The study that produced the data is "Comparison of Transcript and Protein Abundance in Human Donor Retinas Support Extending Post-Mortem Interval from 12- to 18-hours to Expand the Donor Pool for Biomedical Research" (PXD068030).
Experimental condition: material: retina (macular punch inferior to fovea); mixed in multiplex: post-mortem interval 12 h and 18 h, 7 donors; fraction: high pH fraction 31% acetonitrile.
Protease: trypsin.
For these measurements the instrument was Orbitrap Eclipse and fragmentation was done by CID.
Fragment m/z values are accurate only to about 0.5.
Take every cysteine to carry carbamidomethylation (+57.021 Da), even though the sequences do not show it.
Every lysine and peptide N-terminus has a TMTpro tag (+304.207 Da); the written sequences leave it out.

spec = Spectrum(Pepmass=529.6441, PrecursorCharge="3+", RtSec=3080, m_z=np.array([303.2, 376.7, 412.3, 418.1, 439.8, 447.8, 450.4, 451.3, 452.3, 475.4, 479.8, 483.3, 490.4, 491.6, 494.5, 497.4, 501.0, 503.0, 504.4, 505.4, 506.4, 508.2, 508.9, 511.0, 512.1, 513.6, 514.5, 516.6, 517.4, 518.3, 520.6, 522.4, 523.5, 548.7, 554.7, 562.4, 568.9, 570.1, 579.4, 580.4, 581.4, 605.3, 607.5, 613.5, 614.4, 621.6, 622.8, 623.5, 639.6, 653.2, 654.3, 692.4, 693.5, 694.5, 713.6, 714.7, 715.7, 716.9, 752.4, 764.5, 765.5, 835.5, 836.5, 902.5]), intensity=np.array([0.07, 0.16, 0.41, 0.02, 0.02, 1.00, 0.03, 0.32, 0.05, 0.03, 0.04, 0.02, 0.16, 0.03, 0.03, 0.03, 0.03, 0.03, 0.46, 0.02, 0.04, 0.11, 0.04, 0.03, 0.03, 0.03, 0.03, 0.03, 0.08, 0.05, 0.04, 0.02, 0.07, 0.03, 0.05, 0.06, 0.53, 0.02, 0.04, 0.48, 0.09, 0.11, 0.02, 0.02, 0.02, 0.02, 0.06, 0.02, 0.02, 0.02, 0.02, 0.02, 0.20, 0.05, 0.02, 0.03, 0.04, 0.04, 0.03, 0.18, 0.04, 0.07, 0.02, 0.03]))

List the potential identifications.
YHFAALEK (prob. 99%)

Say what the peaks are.
447.8 b5^2
568.9 b7^2
580.4 y2
504.4 b6^2
412.3 b4^2
451.3 y1
693.5 y3
764.5 y4
376.7 b3^2
605.3 b2
581.4 y2+i
835.5 y5
452.3 y1+i
694.5 y3+i
765.5 y4+i
752.4 b3
836.5 y5+i

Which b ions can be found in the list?
b2, b3, b4, b5, b6 and b7.

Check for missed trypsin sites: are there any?
No site was missed.